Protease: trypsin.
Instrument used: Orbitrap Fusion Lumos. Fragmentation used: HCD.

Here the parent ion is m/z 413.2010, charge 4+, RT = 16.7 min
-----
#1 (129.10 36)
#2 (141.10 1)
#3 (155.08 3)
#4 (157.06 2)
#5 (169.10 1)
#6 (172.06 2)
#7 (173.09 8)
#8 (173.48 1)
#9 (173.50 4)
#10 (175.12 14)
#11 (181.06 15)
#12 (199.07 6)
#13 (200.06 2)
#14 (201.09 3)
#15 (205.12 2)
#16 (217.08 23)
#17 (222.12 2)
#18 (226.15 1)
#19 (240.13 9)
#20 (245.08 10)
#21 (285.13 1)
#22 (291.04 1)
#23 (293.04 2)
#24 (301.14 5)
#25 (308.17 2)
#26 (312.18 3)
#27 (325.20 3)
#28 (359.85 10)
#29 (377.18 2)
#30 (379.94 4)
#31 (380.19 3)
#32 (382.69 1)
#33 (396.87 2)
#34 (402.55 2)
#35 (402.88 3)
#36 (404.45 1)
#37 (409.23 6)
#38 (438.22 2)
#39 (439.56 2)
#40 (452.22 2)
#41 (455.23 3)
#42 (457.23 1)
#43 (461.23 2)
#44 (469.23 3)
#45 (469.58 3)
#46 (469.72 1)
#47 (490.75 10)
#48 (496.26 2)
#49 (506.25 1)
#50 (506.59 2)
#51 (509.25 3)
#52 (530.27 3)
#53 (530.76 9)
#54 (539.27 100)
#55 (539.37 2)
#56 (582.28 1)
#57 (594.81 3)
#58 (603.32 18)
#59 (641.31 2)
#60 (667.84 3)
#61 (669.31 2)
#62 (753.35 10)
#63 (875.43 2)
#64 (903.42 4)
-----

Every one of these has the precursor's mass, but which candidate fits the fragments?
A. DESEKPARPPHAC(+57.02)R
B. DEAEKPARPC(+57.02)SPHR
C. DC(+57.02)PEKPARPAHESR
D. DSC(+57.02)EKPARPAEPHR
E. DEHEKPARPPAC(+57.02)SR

It's B: DEAEKPARPC(+57.02)SPHR.

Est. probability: 99%
Peak labels: {"539.27": "y9^2", "217.08": "a2", "603.32": "y10^2", "175.12": "y1", "753.35": "y6", "245.08": "b2", "490.75": "y8^2", "359.85": "y9^3", "530.76": "y9-NH3^2", "173.09": "int. EA-CO", "409.23": "y3", "530.27": "y9-H2O^2", "594.81": "y10-NH3^2", "201.09": "int. EA", "667.84": "y11^2", "325.20": "int. PAR", "312.18": "y2", "455.23": "y7^2", "402.88": "y10^3+i", "402.55": "y10^3", "496.26": "y4", "205.12": "y3^2", "669.31": "int. PARPC(+57.02)S", "377.18": "y6^2", "582.28": "int. PARPC(+57.02)", "226.15": "int. KP", "169.10": "int. PA", "141.10": "int. PA-CO"}